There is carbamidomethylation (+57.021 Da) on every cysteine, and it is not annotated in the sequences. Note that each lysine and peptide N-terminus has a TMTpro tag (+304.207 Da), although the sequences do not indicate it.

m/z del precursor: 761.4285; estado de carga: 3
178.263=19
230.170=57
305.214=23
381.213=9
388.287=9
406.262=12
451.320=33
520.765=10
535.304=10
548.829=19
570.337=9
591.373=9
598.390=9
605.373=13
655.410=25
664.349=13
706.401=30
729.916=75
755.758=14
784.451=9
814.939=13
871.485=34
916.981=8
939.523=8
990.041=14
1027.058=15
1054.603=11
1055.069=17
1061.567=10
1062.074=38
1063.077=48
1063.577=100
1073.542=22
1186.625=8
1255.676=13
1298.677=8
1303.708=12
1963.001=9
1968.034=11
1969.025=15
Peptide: TEEKISDSEGFK 99%
Theoretical neutral mass: 2281.2623 Da; Backbone bonds with an ion: 10 of 11; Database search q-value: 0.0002; From protein: Splicing factor, proline- and glutamine-rich (Sfpq, Q8VIJ6); Protein positions: 260-271; Species: Mus musculus; Stretches of unproven order: S6-D7
Fragment annotation: 305.214: tag ion, 406.262: b1+, 451.320: y1+, 535.304: b2+, 548.829: b4++, 598.390: y2+, 605.373: b5++, 655.410: y3+, 664.349: b3+, 706.401: b7++, 755.758: prec-NH3+++, 784.451: y4+, 871.485: y5+, 1073.542: y7+, 1186.625: y8+

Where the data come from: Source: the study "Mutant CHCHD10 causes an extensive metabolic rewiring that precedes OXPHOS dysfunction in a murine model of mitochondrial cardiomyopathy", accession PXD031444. The sample was obtained from Mus musculus. The sample: material: heart. The enzyme used for digestion was trypsin. How were the spectra acquired? On Orbitrap Fusion Lumos, using HCD.